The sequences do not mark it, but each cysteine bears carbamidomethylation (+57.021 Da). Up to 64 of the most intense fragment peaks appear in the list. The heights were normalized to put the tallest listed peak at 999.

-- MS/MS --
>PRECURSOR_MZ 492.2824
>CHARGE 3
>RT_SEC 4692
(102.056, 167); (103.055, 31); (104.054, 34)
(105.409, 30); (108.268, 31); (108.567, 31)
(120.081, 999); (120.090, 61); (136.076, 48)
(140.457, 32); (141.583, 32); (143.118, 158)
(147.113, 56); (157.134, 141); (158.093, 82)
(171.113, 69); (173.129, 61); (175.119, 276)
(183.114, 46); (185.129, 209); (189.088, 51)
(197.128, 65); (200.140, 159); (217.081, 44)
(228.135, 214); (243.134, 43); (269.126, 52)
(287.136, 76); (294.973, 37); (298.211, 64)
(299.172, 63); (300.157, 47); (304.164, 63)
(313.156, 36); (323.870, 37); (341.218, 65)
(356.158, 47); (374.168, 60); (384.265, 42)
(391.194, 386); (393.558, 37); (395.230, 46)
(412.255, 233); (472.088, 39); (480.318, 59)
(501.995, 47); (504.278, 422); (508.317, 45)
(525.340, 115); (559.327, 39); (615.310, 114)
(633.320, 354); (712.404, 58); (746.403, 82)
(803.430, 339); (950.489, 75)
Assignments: [(175.12, "y1"), (304.16, "y2"), (391.19, "y3"), (504.28, "y4"), (633.32, "y5"), (746.40, "y6"), (803.43, "y7"), (950.49, "y8"), (185.13, "b2"), (298.21, "b3"), (412.26, "b4"), (525.34, "b5"), (158.09, "y1-NH3"), (287.14, "y2-NH3"), (374.17, "y3-NH3"), (615.31, "y5-H2O"), (395.23, "b4-NH3"), (508.32, "b5-NH3"), (712.40, "b7-NH3"), (157.13, "a2"), (143.12, "int(GL-CO)"), (171.11, "int(GL)"), (189.09, "int(SE-CO)"), (200.14, "int(LN-CO)"), (217.08, "int(SE)"), (228.14, "int(LN)"), (243.13, "int(LE)"), (299.17, "int(ALN)"), (300.16, "int(GLE)"), (341.22, "int(LNI)"), (102.06, "Imm-E"), (120.08, "Imm-F")]
Putative peptide: LALNIFGLELSER
Match confidence: 0.99
Modifications: none
Theoretical neutral mass: 1473.8191 Da
Precursor error: +4.2 ppm
Matched intensity: 84%
Bond coverage: 11 of 12
Observed mass: 1473.825 Da
Stretches of unproven order: L1-A2

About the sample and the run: The enzyme used for digestion was trypsin. Ions fragmented via HCD.